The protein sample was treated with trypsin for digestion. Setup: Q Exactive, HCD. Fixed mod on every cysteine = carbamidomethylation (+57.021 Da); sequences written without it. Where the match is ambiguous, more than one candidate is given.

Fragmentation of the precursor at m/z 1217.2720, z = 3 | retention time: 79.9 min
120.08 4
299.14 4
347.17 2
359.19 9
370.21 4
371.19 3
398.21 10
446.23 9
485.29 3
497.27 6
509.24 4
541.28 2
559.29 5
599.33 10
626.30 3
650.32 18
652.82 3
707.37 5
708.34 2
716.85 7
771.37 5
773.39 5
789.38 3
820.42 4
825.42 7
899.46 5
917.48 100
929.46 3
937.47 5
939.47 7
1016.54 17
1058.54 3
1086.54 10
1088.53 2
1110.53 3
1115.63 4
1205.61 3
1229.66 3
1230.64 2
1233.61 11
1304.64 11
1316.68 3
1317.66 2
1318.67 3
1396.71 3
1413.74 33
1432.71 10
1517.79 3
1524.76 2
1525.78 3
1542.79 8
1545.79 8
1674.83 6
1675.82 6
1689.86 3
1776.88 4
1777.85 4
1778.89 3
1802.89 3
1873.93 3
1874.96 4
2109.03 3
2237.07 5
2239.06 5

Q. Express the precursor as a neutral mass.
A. 3648.794 Da, obtained as 3 × (m/z − 1.00728).

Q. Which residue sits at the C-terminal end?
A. Lysine (K).

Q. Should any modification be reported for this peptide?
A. No.

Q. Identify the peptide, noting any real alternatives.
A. TLNRNPENFFAQIEQASFEPSNVVPGIGFSPDK [near certain]

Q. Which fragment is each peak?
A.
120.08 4 immonium F
299.14 4 internal-PSN
347.17 2 internal-FAQ
359.19 9 y3
370.21 4 ?
371.19 3 internal-QIE
398.21 10 internal-PSNV
446.23 9 y4
485.29 3 b4
497.27 6 internal-PSNVV
509.24 4 ?
541.28 2 ?
559.29 5 internal-PGIGFS
599.33 10 b5
626.30 3 ?
650.32 18 y6
652.82 3 b11^2
707.37 5 y14^2
708.34 2 b12-17^2
716.85 7 b12^2
771.37 5 ?
773.39 5 b13^2
789.38 3 ?
820.42 4 y8
825.42 7 b7
899.46 5 y9-18
917.48 100 y9
929.46 3 ?
937.47 5 b16^2
939.47 7 b8
1016.54 17 y10
1058.54 3 a9
1086.54 10 b9
1088.53 2 ?
1110.53 3 b19-17^2
1115.63 4 ?
1205.61 3 a10
1229.66 3 y12
1230.64 2 ?
1233.61 11 b10
1304.64 11 b11
1316.68 3 ?
1317.66 2 ?
1318.67 3 ?
1396.71 3 y14-17
1413.74 33 y14
1432.71 10 b12
1517.79 3 a13
1524.76 2 y15-18
1525.78 3 ?
1542.79 8 y15
1545.79 8 b13
1674.83 6 b14
1675.82 6 ?
1689.86 3 y16
1776.88 4 y17
1777.85 4 ?
1778.89 3 ?
1802.89 3 b15
1873.93 3 b16
1874.96 4 ?
2109.03 3 ?
2237.07 5 b19
2239.06 5 ?

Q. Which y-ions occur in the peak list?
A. y3, y4, y6, y8, y9, y10, y12, y14, y15, y16 and y17.

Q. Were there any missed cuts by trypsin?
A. Yes, 1; the enzyme did not cut after R4.

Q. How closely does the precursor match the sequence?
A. Expected m/z 1217.2689; deviation +2.5 ppm.